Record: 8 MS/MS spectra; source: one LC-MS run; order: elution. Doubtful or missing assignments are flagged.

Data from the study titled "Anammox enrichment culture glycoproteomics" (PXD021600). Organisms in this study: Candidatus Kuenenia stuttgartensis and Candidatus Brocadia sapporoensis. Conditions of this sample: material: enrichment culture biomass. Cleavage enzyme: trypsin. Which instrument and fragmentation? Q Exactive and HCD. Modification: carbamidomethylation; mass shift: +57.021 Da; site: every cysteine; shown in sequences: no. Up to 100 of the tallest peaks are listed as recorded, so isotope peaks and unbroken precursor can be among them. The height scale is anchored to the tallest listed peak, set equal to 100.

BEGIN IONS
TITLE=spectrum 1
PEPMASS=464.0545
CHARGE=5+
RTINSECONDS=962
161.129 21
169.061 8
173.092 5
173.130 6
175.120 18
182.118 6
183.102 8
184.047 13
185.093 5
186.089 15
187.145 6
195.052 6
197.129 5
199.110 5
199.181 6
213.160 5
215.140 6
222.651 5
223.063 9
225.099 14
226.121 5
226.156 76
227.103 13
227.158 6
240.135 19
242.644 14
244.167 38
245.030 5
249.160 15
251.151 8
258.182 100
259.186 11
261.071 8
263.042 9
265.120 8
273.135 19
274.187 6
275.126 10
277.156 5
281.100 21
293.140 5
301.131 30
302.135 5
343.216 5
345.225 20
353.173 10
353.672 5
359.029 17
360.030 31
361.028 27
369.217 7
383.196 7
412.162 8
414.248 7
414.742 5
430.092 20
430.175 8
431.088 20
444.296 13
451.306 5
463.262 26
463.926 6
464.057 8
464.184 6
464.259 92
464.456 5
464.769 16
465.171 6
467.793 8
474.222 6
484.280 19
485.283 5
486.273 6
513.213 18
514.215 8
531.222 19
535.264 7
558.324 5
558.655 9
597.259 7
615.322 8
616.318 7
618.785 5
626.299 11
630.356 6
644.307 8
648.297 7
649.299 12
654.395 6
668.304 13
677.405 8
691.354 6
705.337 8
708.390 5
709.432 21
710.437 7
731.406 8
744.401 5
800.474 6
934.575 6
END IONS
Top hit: HYETIHSEKEKPKPKPE[+14.0157]PK
Conf.: medium
Alternatives: HYETIHSEKEKPKPKPEPK[+14.0157] [very low]
Localization is not certain.
Precursor neutral mass: 2315.236 Da
Assignments under the best match:
226.16  y2-H2O
244.17  y2
301.13  b2
709.43  y6
484.28  y4
531.22  b4
273.14  a2
513.21  b4-H2O
242.64  y4²⁺
626.30  b5-H2O
558.66  y14³⁺ iso1
467.79  y8²⁺
412.16  b3-H2O
464.06  precursor⁵⁺
430.18  b3
514.22  b4-H2O iso1
644.31  b5
369.22  y3-H2O
710.44  y6 iso1
474.22  internal SEKE
934.58  y8
227.16  y2-H2O iso1
618.79  b10-H2O²⁺
558.32  y14³⁺
451.31  internal KPKP
485.28  y4 iso1
302.14  b2 iso1

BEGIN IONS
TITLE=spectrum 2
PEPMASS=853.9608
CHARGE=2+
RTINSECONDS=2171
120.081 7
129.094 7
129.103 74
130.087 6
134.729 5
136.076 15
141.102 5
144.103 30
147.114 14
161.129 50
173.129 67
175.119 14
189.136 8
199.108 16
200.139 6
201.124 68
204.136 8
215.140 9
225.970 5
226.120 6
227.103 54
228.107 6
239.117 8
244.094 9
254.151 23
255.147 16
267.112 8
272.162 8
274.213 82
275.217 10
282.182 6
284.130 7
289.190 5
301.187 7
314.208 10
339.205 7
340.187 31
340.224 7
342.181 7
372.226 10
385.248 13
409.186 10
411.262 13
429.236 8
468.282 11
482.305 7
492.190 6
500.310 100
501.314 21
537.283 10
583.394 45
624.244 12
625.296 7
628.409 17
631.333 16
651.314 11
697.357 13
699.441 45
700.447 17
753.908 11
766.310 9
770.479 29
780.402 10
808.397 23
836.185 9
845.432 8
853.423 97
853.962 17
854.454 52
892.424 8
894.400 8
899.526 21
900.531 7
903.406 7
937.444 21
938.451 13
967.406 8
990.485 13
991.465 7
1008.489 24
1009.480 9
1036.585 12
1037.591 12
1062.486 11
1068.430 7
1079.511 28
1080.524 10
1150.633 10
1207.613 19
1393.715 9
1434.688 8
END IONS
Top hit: SLIDQNHEAAKPE[+14.0157]IK
Conf.: low
Precursor neutral mass: 1705.907 Da
Assignments:
500.31  y4
129.10  y1-H2O
201.12  b2
173.13  a2
699.44  y6
770.48  y7
1079.51  b10
1008.49  b9
808.40  b7
899.53  y8
937.44  b8
501.31  y4 iso1
1207.61  b11
853.96  precursor²⁺
628.41  y5
700.45  y6 iso1
631.33  y11-NH3²⁺
147.11  y1
385.25  y3-H2O
990.49  b9-H2O
697.36  y12²⁺
938.45  b8 iso1
1036.59  y9
1037.59  y9 iso1
1062.49  b10-NH3
753.91  y13²⁺
780.40  a7
1080.52  b10 iso1
409.19  internal HEAA
314.21  b3
1150.63  y10
244.09  internal DQ
1393.72  y12
239.12  internal HE-CO
429.24  b4
267.11  internal HE
900.53  y8 iso1
482.31  y4-H2O
991.47  b9-NH3
130.09  y1-NH3
200.14  internal AK

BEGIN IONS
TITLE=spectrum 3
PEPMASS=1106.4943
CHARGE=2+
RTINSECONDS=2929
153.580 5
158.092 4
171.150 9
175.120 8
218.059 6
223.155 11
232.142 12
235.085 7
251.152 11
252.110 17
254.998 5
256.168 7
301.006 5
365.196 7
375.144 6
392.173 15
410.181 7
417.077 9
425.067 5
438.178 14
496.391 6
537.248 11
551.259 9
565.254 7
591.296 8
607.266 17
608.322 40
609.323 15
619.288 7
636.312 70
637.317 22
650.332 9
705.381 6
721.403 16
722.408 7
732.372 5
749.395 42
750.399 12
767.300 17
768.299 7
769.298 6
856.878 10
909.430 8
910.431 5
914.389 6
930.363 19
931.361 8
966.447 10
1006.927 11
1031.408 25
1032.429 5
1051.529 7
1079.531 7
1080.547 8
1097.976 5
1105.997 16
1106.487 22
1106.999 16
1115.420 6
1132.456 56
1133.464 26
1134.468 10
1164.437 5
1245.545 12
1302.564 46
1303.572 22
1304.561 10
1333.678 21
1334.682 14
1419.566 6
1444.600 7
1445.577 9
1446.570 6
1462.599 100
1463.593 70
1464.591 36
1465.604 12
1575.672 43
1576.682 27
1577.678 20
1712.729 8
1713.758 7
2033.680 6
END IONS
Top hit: VVGENHICGITTYCSQCGR with an M+1 precursor
Conf.: high
Precursor neutral mass: 2210.974 Da (M+1 peak)
Assignments:
1462.60  y12
636.31  b6
1463.59  y12 iso1
1132.46  y9
1302.56  y11
1575.67  y13
749.40  b7
608.32  a6
1464.59  y12 iso2
1576.68  y13 iso1
1133.46  y9 iso1
1031.41  y8
1303.57  y11 iso1
637.32  b6 iso1
1577.68  y13 iso2
930.36  y7
252.11  internal NH
767.30  y6
607.27  y5
1106.00  precursor²⁺
721.40  a7
609.32  a6 iso1
392.17  y3
438.18  internal GENH
750.40  b7 iso1
1465.60  y12 iso3
1245.55  y10
232.14  y2
251.15  internal HI
223.16  internal HI-CO
1006.93  y17²⁺
856.88  y14²⁺
966.45  b9
1134.47  y9 iso2
171.15  a2
1445.58  y12-NH3
175.12  y1
1712.73  y14
931.36  y7 iso1
909.43  b8
619.29  b6-NH3
722.41  a7 iso1
1444.60  y12-H2O
365.20  internal NHI
768.30  y6 iso1
1079.53  b10
256.17  b3
1446.57  y12-NH3 iso1
769.30  y6 iso2
218.06  internal CG
375.14  y3-NH3
1115.42  y9-NH3
732.37  b7-NH3
910.43  b8 iso1
158.09  y1-NH3

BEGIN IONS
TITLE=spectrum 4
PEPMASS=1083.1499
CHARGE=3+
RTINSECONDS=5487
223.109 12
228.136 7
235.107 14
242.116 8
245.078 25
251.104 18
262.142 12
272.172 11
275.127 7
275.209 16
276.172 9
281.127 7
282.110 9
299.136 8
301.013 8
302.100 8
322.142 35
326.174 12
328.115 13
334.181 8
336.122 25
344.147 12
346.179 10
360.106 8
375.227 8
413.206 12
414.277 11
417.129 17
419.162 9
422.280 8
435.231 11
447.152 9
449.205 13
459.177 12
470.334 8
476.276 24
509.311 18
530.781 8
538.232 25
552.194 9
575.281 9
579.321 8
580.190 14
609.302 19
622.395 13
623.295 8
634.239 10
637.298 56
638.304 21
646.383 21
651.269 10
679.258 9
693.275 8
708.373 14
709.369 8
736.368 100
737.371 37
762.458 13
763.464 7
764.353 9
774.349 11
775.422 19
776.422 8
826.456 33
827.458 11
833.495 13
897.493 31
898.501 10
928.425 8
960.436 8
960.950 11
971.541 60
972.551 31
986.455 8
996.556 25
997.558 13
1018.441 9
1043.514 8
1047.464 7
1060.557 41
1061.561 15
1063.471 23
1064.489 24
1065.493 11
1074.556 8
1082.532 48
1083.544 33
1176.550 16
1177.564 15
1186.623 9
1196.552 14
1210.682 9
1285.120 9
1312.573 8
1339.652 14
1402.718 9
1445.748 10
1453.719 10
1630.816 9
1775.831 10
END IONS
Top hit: VDEDGYLSYAVDGSGN[+0.9840]SDENVYAGM[+15.9949]LSFKK
Conf.: medium
Alternatives: VDEDGYLSYAVDGSGNSDEN[+0.9840]VYAGM[+15.9949]LSFKK [very low]; VDEDGYLSYAVDGSGNSDENVYAGM[+15.9949]LSFKK with an M+1 precursor [very low]
Deamidation and a 13C precursor both add about 1 Da.
Precursor neutral mass: 3246.428 Da
Assignments under the best match:
1060.56  y9
826.46  y7
897.49  y8
996.56  y9-CH4SO
509.31  y4
275.21  y2
1061.56  y9 iso1
762.46  y7-CH4SO
622.40  y5
997.56  y9-CH4SO iso1
833.50  y8-CH4SO
459.18  b4
344.15  b3
827.46  y7 iso1
960.95  y18²⁺
651.27  a6
898.50  y8 iso1
1402.72  y12
679.26  b6
422.28  y3
530.78  y9²⁺
763.46  y7-CH4SO iso1

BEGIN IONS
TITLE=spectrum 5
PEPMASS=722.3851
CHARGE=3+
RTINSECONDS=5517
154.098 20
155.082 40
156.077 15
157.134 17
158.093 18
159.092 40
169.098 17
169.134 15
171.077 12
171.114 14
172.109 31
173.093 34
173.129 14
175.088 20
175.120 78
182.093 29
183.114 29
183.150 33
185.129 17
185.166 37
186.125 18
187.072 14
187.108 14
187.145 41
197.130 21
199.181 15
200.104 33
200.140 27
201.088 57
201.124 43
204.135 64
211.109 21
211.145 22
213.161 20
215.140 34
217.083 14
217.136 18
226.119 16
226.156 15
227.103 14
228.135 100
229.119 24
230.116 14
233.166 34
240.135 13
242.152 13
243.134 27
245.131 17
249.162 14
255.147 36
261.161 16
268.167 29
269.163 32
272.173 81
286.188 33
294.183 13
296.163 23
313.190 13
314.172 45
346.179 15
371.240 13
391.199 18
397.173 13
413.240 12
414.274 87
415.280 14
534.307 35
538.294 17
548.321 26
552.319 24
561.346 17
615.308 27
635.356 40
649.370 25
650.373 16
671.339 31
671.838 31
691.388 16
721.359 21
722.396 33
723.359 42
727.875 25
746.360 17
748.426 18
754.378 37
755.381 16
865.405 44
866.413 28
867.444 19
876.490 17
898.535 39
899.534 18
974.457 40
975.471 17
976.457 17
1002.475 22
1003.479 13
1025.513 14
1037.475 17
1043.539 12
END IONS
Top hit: QAIATQEFRDGAALMFPLGK with an M+1 precursor
Conf.: medium
Precursor neutral mass: 2164.133 Da (M+1 peak)
Assignments:
414.27  y4
204.14  y2
200.10  b2
671.84  b13-NH3²⁺
671.34  b13-H2O²⁺
172.11  a2
182.09  b2-H2O
727.88  b14-H2O²⁺
296.16  b3-NH3
186.13  y2-H2O
876.49  y8
561.35  y5
415.28  y4 iso1
187.11  y2-NH3
313.19  b3

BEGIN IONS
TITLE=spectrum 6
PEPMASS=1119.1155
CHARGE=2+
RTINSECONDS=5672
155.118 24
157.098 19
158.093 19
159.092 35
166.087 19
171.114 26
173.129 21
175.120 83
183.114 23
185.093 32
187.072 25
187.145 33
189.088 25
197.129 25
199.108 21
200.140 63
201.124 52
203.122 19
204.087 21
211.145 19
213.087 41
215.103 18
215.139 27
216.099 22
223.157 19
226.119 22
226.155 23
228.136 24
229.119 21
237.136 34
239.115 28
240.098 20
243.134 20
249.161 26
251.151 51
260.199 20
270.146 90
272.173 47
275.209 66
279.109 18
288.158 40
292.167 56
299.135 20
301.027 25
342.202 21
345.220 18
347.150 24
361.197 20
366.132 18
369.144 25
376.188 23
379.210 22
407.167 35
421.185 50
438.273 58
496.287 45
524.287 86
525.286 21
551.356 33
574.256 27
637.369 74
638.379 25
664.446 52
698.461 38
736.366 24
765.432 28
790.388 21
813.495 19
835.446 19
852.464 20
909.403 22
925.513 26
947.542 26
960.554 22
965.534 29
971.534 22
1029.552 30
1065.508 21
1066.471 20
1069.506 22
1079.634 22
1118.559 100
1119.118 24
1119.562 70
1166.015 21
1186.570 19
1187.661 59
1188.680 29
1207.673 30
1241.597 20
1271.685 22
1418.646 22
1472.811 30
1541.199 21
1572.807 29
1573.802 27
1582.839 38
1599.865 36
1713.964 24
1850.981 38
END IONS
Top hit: STVVHLQSLLESYDLLYKK with an M+1 precursor
Conf.: high
Precursor neutral mass: 2236.216 Da (M+1 peak)
Assignments:
270.15  b3-H2O
524.29  b5
637.37  b6
275.21  y2
438.27  y3
664.45  y5
496.29  a5
288.16  b3
1582.84  y13-NH3
1599.87  y13
551.36  y4
1207.67  b11
1029.55  y8
965.53  b9
1572.81  b14
765.43  b7
1573.80  b14 iso1
925.51  y15²⁺
947.54  b9-H2O
189.09  b2
379.21  internal HLQ
1271.69  y10
342.20  internal DLL
525.29  b5 iso1
852.46  b8
835.45  b8-NH3
366.13  internal SYD

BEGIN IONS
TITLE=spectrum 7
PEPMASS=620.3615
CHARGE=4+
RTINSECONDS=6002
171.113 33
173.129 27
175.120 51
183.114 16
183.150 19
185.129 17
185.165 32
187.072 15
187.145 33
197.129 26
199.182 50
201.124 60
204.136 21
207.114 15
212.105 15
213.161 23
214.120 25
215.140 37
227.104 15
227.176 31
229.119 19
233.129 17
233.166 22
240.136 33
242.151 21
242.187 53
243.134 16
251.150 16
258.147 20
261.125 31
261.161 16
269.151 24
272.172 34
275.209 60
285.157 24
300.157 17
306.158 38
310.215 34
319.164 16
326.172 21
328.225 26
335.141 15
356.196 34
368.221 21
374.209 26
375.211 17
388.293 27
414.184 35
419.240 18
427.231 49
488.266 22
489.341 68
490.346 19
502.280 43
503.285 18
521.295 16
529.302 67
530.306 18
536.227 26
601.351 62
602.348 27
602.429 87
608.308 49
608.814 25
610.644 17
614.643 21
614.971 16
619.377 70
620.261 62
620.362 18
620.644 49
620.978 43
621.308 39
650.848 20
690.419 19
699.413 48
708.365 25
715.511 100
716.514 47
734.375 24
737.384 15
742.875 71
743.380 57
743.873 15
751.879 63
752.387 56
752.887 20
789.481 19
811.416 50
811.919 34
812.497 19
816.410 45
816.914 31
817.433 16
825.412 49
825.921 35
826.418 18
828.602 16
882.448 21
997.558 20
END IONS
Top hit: LGEKEFRPEEISSFILLTLKK with an M+1 precursor
Conf.: high
Precursor neutral mass: 2477.417 Da (M+1 peak)
Assignments:
715.51  y6
602.43  y5
742.88  b13-H2O²⁺
489.34  y4
751.88  b13²⁺
275.21  y2
743.38  b13-H2O²⁺ iso1
752.39  b13²⁺ iso1
825.41  b14²⁺
608.31  b10²⁺
716.51  y6 iso1
816.41  b14-H2O²⁺
825.92  b14²⁺ iso1
310.22  internal LLT-H2O
171.11  b2
816.91  b14-H2O²⁺ iso1
388.29  y3
328.23  internal LLT
708.37  b12²⁺
608.81  b10²⁺ iso1
752.89  b13²⁺ iso2
490.35  y4 iso1
826.42  b14²⁺ iso2
300.16  b3
828.60  y7

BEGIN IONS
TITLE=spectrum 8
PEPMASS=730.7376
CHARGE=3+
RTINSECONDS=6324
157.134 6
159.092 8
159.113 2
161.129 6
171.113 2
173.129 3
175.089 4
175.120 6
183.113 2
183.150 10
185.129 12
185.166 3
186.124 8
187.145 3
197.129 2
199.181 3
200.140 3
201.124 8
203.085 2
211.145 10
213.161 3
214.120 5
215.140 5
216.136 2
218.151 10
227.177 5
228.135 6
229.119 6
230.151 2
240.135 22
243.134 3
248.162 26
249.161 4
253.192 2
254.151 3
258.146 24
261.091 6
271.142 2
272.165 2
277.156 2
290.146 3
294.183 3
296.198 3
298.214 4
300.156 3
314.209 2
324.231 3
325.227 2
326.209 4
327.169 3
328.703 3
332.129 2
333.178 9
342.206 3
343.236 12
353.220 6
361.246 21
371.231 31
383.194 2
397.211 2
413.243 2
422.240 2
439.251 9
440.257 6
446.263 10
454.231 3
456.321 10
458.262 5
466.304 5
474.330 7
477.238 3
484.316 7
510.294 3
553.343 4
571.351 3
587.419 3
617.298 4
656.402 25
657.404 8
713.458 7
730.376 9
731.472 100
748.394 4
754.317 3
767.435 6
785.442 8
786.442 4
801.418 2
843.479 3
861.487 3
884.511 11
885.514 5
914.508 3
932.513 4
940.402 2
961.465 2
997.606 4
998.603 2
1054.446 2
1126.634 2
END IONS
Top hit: IALYEGTIAMEIVEPIIDAK with an M+1 precursor
Conf.: high
Precursor neutral mass: 2189.191 Da (M+1 peak)
Assignments:
656.40  y6
185.13  b2
884.51  y8
218.15  y2
446.26  y4
333.18  y3
657.40  y6 iso1
201.12  y2-NH3
785.44  y7
157.13  a2
767.44  y7-H2O
885.51  y8 iso1
298.21  b3
997.61  y9
932.51  b9
748.39  b7
786.44  y7 iso1
200.14  y2-H2O
510.29  internal PIIDA
324.23  internal PII
300.16  internal IDA
914.51  b9-H2O
342.21  internal EIV
328.70  y6²⁺
477.24  internal ALYE
332.13  internal AME
413.24  internal IIDA
1126.63  y10
998.60  y9 iso1